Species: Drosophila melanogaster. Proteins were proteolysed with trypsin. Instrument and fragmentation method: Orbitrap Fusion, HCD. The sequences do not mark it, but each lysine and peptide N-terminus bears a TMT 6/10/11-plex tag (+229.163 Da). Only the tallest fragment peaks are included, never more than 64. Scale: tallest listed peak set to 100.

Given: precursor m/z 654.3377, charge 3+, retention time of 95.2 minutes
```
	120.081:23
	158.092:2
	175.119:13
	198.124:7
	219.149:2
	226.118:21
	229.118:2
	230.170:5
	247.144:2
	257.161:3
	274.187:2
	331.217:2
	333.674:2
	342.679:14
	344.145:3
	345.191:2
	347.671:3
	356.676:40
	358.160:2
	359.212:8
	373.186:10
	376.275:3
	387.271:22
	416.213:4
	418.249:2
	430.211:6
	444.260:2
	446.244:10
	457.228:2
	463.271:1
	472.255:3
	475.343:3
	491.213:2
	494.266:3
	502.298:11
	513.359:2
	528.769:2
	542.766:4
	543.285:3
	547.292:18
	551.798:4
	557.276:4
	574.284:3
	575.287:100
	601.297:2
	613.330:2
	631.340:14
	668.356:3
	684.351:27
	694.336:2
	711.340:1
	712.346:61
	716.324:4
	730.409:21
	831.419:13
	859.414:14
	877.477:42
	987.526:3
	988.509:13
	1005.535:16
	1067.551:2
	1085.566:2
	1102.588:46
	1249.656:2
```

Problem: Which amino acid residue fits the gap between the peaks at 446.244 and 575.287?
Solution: Subtraction gives 129.043, which matches the residue mass of glutamate (E) (129.043).

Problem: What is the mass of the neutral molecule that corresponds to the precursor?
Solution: 1959.991 Da [(m/z − 1.00728) × 3].

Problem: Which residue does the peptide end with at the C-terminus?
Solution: The residue is arginine (R).

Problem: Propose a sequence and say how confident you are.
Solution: ESEHFPQFVEDLVR
Assignment confidence: near certain

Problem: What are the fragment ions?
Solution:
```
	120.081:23 immonium F
	158.092:2 y1-NH3
	175.119:13 y1
	198.124:7 int. PQ-CO
	219.149:2 int. FV-CO
	226.118:21 int. PQ
	229.118:2 int. VE
	230.170:5 whole tag
	247.144:2 int. FV
	257.161:3 y2-NH3
	274.187:2 y2
	331.217:2 a1
	333.674:2 n/a
	342.679:14 n/a
	344.145:3 int. VED
	345.191:2 n/a
	347.671:3 b4-H2O(2+)
	356.676:40 b4(2+)
	358.160:2 int. EDL
	359.212:8 b1
	373.186:10 int. FPQ
	376.275:3 n/a
	387.271:22 y3
	416.213:4 n/a
	418.249:2 a2
	430.211:6 b5(2+)
	444.260:2 n/a
	446.244:10 b2
	457.228:2 int. VEDL
	463.271:1 n/a
	472.255:3 int. PQFV
	475.343:3 n/a
	491.213:2 int. FVED
	494.266:3 y8-H2O(2+)
	502.298:11 y4
	513.359:2 n/a
	528.769:2 n/a
	542.766:4 b7(2+)
	543.285:3 y9-NH3(2+)
	547.292:18 a3
	551.798:4 y9(2+)
	557.276:4 b3-H2O
	574.284:3 n/a
	575.287:100 b3
	601.297:2 int. PQFVE
	613.330:2 y5-H2O
	631.340:14 y5
	668.356:3 n/a
	684.351:27 a4
	694.336:2 b4-H2O
	711.340:1 n/a
	712.346:61 b4
	716.324:4 int. PQFVED
	730.409:21 y6
	831.419:13 a5
	859.414:14 b5
	877.477:42 y7
	987.526:3 y8-H2O
	988.509:13 y8-NH3
	1005.535:16 y8
	1067.551:2 n/a
	1085.566:2 y9-NH3
	1102.588:46 y9
	1249.656:2 y10
```

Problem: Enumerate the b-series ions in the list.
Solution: b1, b2, b3, b4, b5 and b7.

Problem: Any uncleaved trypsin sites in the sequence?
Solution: Count: 0.

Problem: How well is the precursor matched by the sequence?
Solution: Referenced to the computed m/z of 654.3371, the error is +1.0 ppm.